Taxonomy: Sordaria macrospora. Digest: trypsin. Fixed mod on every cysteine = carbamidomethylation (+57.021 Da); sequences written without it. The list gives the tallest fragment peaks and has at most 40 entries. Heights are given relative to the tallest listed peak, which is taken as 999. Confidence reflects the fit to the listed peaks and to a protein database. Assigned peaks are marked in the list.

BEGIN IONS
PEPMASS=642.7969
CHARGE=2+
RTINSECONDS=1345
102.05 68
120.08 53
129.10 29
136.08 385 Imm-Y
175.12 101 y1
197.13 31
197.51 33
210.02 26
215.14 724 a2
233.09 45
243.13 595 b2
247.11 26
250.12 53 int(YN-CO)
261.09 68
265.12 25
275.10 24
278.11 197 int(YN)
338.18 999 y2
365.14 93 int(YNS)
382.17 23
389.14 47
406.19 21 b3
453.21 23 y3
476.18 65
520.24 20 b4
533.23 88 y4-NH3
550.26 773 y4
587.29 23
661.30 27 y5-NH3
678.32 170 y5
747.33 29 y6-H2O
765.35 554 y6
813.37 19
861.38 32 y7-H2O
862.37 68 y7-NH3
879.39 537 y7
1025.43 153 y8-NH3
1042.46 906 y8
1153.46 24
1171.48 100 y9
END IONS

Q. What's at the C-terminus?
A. That is arginine (R).

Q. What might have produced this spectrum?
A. LEYNSQPDYR
Chance of being right: 99%